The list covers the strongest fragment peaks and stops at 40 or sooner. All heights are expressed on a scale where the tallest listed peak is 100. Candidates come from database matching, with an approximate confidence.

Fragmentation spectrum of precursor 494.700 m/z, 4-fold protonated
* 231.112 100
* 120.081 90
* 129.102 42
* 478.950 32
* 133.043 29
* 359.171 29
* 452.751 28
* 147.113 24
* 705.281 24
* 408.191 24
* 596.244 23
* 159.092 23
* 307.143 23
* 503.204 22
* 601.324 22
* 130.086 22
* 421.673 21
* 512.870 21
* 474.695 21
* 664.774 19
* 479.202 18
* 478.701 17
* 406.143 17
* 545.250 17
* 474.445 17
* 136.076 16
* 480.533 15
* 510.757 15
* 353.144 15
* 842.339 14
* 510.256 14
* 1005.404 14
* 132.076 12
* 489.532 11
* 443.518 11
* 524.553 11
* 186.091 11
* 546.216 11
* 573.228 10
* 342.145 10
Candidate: [-18.0106]-EFM[+15.9949]NQHWYHC[+57.0215]HTC[+57.0215]K [likely, 75%]
Neutral mass: 1974.771 Da
Fragment ions: 120.081: imm. F | 129.102: y1-H2O | 130.086: y1-NH3 | 133.043: imm. C(cam) | 136.076: imm. Y | 147.113: y1 | 159.092: imm. W | 231.112: a2 | 307.143: y2 | 342.145: b3-CH4SO | 353.144: y5++ | 406.143: b3 | 408.191: y3 | 421.673: y6++ | 443.518: y9+++ | 478.701: precursor-CH4SO++++ | 478.950: precursor-CH4SO++++ M+1 | 479.202: precursor-CH4SO++++ M+2 | 503.204: y7++ | 545.250: y4 | 573.228: y12+++ | 596.244: y8++ | 664.774: y9++ | 705.281: y5 | 842.339: y6 | 1005.404: y7

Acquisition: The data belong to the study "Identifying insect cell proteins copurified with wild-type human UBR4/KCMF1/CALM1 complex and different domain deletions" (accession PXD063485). Source organism: Trichoplusia ni. Conditions of this sample: strain: High Five cells; material: purified recombinant human UBR4/KCMF1/CALM1 complex with copurified insect proteins; extract: HisTrap affinity and size-exclusion purification. The sample was digested using trypsin. Acquisition details: instrument Orbitrap Exploris 480, fragmentation HCD.